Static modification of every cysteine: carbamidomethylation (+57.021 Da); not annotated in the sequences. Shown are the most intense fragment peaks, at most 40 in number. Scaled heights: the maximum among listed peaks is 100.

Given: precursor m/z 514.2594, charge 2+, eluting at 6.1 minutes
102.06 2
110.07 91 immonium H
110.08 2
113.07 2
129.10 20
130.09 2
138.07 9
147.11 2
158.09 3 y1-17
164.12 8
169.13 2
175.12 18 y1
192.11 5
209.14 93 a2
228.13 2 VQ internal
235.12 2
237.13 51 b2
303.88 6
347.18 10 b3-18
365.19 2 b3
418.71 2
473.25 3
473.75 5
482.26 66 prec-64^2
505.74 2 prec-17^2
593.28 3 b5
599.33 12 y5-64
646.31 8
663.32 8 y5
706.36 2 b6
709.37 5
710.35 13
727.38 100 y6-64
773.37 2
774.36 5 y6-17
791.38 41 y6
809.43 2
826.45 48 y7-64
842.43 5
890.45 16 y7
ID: HVQNNLM[Oxidation]R 99%
Modifications: oxidation on M7
Calculated monoisotopic mass: 1026.5029 Da
Bond coverage: 6 of 7
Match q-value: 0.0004
Protein match: Conserved oligomeric Golgi complex subunit 4 (COG4, Q9H9E3)
Location: 333-340
Taxon: Homo sapiens
Measured neutral mass: 1026.504 Da
Stretches of unproven order: none

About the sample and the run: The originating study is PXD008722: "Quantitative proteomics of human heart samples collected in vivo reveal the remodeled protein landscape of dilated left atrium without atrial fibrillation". The biological source of the sample is Homo sapiens. Sample conditions: material: right atrium biopsy; clinical group: mitral valve regurgitation; fraction: 6. Enzymatic digestion was performed using trypsin. Acquisition: HCD on Q Exactive.